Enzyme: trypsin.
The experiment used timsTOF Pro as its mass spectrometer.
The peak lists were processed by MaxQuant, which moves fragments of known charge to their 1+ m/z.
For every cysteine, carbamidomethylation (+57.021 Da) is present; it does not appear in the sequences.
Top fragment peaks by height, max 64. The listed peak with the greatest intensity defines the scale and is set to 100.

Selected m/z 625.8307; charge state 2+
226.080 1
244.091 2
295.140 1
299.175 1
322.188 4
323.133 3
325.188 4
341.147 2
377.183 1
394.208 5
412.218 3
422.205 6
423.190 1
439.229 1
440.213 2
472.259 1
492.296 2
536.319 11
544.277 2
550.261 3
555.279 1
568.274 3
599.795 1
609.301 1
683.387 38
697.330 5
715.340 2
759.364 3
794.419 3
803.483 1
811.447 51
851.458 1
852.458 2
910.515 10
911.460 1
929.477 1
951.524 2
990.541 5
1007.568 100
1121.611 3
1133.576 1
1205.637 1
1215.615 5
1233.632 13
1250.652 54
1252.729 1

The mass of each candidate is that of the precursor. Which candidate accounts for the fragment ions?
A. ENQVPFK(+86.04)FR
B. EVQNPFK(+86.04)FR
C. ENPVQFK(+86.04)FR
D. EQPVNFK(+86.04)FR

Answer C: ENPVQFK(+86.04)FR.

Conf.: highly likely
Marked peaks: 322.188 y2, 536.319 y3, 683.387 y4, 811.447 y5, 910.515 y6, 1007.568 y7, 1121.611 y8, 244.091 b2, 341.147 b3, 440.213 b4, 568.274 b5, 715.340 b6, 929.477 b7, 794.419 y5-NH3, 990.541 y7-NH3, 226.080 b2-H2O, 323.133 b3-H2O, 422.205 b4-H2O, 423.190 b4-NH3, 550.261 b5-H2O, 697.330 b6-H2O, 911.460 b7-H2O, 412.218 a4, 1250.652 p, 325.188 internal-PVQ, 439.229 internal-NPVQ, 472.259 internal-PVQF